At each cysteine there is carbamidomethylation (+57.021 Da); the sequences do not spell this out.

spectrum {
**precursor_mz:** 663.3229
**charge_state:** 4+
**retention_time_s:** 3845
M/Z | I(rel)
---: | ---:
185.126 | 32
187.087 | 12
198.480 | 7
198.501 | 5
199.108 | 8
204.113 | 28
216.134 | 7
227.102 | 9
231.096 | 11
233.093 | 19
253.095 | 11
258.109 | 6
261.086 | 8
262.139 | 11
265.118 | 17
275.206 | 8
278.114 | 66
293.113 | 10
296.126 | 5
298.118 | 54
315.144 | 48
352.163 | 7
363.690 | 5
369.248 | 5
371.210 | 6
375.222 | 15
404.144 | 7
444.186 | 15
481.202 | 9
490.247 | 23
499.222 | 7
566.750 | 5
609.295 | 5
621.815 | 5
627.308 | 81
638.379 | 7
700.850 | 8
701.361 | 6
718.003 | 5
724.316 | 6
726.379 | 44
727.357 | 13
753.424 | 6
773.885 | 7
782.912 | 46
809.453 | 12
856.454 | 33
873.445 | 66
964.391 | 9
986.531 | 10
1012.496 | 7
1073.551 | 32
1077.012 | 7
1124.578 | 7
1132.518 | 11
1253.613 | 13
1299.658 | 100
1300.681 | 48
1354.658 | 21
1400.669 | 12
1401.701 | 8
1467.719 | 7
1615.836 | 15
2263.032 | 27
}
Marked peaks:
b2: 185.126
int. TP: 199.108
int. SK: 216.134
int. PE: 227.102
int. QE: 258.109
y2: 262.139
int. EY-CO: 265.118
int. EY: 293.113
int. WQ: 315.144
int. VHD: 352.163
y6++: 363.690
b3: 371.210
y3: 375.222
int. WQE: 444.186
int. HDID: 481.202
y4: 490.247
y5-H2O: 609.295
y5: 627.308
y12++: 700.850
y18+++: 718.003
y6: 726.379
y7: 873.445
y8: 986.531
b17++: 1012.496
y9: 1073.551
y11: 1299.658
y14: 1615.836
y19-NH3: 2263.032
Likeliest peptide: AIWQEYEDSKTPESLFVHDIDK
Confidence: 99%
Mods: none; Molecular formula: C120H176N28O40; Monoisotopic mass: 2649.2599 Da; Precursor error: +1.0 ppm; Bonds covered: 14 of 21; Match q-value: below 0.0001

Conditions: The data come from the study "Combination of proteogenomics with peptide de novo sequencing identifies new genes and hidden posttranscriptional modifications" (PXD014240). Sample organism: Sordaria macrospora. Sample details: strain: R19027 (wild type); genotype: wild type; genome: PRJNA391581; material: mycelium; time: 7 days; medium: BMM liquid medium; method: trypsin digestion, pH 8. The digesting enzyme was trypsin.